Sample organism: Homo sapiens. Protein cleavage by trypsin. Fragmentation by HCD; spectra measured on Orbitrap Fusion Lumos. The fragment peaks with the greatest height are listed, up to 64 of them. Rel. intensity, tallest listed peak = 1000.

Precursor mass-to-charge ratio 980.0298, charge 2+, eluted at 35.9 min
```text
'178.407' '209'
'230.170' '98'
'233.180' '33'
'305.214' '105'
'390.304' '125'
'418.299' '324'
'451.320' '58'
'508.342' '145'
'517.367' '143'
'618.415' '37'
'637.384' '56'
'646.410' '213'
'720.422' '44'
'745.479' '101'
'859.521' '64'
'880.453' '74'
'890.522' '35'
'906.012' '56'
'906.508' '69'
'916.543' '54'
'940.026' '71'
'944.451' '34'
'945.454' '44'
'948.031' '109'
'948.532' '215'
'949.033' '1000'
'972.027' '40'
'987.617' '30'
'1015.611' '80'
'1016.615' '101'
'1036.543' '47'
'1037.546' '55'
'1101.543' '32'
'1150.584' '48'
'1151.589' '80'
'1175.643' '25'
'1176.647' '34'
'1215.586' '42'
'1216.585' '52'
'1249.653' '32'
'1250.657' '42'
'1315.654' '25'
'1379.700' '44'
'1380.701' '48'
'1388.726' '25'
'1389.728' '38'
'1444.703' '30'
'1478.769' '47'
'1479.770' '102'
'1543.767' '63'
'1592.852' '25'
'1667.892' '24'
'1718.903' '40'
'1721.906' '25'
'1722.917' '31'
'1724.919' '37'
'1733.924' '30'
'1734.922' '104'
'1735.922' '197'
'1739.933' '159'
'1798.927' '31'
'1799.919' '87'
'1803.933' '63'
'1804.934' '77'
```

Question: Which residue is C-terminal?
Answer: Lysine, symbol K.

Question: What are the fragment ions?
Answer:
451.320 y1 +K(tmtpro)
508.342 y2 +G
637.384 y3 +E
944.451 y5 +C(cam)M(ox)
418.299 b1 +(tmtpro)-I
517.367 b2 +V
646.410 b3 +E
745.479 b4 +V
859.521 b5 +N
916.543 b6 +G
1015.611 b7 +V
1175.643 b8 +C(cam)
720.422 y4-CH4SO
880.453 y5-CH4SO
1036.543 y7-CH4SO
1150.584 y8-CH4SO
1249.653 y9-CH4SO
390.304 a1
618.415 a3
987.617 a7
948.031 prec-CH4SO++
305.214 cleaved tag
948.532 prec-CH4SO++ M+1
1016.615 b7 M+1
1037.546 y7-CH4SO M+1
1176.647 b8 M+1
1250.657 y9-CH4SO M+1

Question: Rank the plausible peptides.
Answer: (tmtpro)-IVEVNGVC(cam)M(ox)EGK(tmtpro)
Estimated confidence: 0.99
Could also be: none